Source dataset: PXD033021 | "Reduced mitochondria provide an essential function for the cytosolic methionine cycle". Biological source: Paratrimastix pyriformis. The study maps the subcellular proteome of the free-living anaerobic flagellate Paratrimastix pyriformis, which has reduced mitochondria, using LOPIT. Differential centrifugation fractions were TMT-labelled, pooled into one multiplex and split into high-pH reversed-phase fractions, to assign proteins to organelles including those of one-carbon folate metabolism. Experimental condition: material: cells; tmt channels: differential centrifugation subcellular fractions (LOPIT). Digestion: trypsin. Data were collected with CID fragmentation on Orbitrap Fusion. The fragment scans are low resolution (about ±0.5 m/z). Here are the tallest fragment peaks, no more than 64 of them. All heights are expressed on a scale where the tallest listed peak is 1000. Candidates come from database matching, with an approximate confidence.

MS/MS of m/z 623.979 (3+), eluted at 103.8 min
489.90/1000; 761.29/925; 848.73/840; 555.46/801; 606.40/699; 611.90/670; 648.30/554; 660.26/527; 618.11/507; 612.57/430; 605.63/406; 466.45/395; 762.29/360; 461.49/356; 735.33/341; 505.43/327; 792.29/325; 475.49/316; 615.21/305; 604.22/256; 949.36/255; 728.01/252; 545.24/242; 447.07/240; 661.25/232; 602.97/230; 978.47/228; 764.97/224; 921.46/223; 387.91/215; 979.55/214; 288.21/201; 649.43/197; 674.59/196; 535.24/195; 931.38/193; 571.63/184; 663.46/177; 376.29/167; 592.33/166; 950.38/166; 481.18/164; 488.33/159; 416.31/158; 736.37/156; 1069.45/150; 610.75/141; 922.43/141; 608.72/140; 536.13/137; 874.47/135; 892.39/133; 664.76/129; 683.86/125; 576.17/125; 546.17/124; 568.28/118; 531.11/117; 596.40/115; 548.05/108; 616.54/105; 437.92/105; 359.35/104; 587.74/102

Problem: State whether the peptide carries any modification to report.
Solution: Yes. Reportable: a TMT 6/10/11-plex tag on the N-terminus.

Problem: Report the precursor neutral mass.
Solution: Computed: 1868.915 Da. Method: (m/z − 1.00728) × 3.

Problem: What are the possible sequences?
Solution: (tmt)-ASFLSGEGMTDEQLR (confident)

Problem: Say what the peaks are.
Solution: y2 at 288.21; y3 at 416.31; b7²⁺ at 461.49; y8²⁺ at 475.49; b8²⁺ at 489.90; b3 at 535.24; y4 at 545.24; b9²⁺ at 555.46; y10²⁺ at 568.28; b10²⁺ at 605.63; y11²⁺ at 611.90; precursor-H2O³⁺ at 618.11; b4 at 648.30; b4+i at 649.43; y5 at 660.26; y5+i at 661.25; b11²⁺ at 663.46; b12²⁺ at 728.01; b5 at 735.33; b5+i at 736.37; y6 at 761.29; y6+i at 762.29; b6 or b13²⁺ at 792.29; b14²⁺ at 848.73; y7 at 892.39; b7 at 921.46; b7+i at 922.43; y8-H2O at 931.38; y8 at 949.36; y8+i at 950.38; b8 at 978.47

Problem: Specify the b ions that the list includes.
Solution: b3, b4, b5, b7, b8, b9, b10, b11, b12 and b14.

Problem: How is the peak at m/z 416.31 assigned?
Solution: m/z 416.31 represents y3, namely the last 3 residues (QLR), charge 1+.

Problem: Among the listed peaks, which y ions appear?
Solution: y2, y3, y4, y5, y6, y7, y8, y10 and y11.

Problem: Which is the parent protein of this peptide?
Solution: Calcineurin B (PAPYR_3529, A0ABQ8UNT1), residues 224 to 238.